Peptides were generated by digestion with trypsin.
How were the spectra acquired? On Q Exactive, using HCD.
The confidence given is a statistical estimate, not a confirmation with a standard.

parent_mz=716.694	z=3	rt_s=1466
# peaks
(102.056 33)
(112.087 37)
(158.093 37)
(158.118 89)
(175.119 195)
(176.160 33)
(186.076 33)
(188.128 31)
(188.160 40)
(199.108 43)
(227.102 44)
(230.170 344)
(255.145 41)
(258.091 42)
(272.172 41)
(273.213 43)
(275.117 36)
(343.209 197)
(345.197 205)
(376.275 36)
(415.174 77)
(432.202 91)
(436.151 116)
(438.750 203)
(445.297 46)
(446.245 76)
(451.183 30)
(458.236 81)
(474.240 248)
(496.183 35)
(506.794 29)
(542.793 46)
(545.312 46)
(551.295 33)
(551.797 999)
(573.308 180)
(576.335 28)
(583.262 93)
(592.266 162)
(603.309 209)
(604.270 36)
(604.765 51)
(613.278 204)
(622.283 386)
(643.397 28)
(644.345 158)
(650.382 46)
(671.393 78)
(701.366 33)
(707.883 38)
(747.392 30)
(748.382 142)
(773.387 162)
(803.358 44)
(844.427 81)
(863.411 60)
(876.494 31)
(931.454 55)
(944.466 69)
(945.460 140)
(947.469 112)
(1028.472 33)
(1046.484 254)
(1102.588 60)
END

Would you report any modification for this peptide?
Yes, it has a TMT 6/10/11-plex tag on the N-terminus, a TMT 6/10/11-plex tag on K12 and carbamidomethylation on C14.

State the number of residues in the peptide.
A total of 15 residues.

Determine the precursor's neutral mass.
Mass (neutral) 2147.060 Da, computed as (m/z − 1.00728) × 3.

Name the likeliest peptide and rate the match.
[+229.1629]-DEVAEASDPESK[+229.1629]PC[+57.0215]R
Probability: 0.98

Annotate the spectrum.
102.06 imm E, 112.09 imm R-NH3, 158.09 y(1)-NH3, 175.12 y(1), 199.11 int(PE-CO), 227.10 int(PE), 230.17 cleaved tag, 258.09 int(PC[+57.0215]), 345.20 b(1), 415.17 y(3)-NH3, 432.20 y(3), 438.75 y(5)++, 445.30 int(SK[+229.1629]), 446.25 a(2), 474.24 b(2), 542.79 y(7)-H2O++, 545.31 a(3), 551.80 y(7)++, 573.31 b(3), 644.35 b(4), 671.39 int(PESK[+229.1629]), 773.39 b(5), 844.43 b(6), 876.49 y(5), 931.45 b(7), 1028.47 b(8)-H2O, 1046.48 b(8), 1102.59 y(7)

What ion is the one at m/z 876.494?
The ion y(5) gives the peak at m/z 876.494; it corresponds to the last 5 residues (SKPCR), charge 1+.

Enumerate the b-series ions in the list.
b1, b2, b3, b4, b5, b6, b7 and b8.